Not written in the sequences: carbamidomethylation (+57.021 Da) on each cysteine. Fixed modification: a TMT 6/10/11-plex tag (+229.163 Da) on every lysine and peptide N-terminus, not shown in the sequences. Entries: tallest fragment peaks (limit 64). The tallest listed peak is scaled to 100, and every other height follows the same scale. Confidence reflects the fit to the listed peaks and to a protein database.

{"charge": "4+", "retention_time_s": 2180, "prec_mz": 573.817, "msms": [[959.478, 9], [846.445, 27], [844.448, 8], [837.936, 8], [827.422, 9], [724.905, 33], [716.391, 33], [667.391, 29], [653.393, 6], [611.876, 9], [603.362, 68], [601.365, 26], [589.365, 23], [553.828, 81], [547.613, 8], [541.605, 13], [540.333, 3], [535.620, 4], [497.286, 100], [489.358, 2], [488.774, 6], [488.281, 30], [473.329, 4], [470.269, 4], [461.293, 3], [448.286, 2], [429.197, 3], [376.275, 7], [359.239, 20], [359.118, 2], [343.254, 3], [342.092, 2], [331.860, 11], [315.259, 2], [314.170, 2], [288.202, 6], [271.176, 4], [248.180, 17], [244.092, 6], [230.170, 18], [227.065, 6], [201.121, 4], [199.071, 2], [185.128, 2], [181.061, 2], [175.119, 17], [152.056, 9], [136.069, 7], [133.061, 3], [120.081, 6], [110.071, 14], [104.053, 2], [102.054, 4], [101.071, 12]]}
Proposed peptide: IHLREDLVQDQDLEAIR
Probability correct: 99%
Runners-up: -
Modified residues: only the fixed ones; Bonds covered: 12 of 16; Protein: Protein zer-1 homolog (ZER1, Q7Z7L7); Residues: 85-101; Species: Homo sapiens; Order not fixed by the main ion series: H2-D6
Annotated peaks:
y1: 175.119
y2: 288.202
y3: 359.239
y4: 488.281
y5: 601.365
y6: 716.391
y7: 844.448
y8: 959.478
b1: 343.254
b6++: 497.286
b6+++: 331.860
b7++: 553.828
b8++: 603.362
b9++: 667.391
b10++: 724.905
b12++: 846.445
y2-NH3: 271.176
y4-H2O: 470.269
y7-NH3: 827.422
b6-NH3++: 488.774
b12-NH3++: 837.936
a1: 315.259
internal AI: 185.128
internal QD: 244.092
internal LEA: 314.170
internal DQD: 359.118
internal DLEA: 429.197
immonium Q: 101.071
immonium E: 102.054
immonium H: 110.071
intact tag: 230.170

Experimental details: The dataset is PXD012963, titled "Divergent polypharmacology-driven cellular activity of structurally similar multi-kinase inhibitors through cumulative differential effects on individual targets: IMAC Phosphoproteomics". Sample species: Homo sapiens. The sample: strain: NCI-H1155; material: cells; health: lung cancer cell line; dose: 1 µM; time: 3 h; extract: IMAC phosphopeptide enrichment; tmt channels: DMSO vehicle, foretinib, cabozantinib (duplicates each). The protein sample was treated with trypsin for digestion. The instrument used was Q Exactive.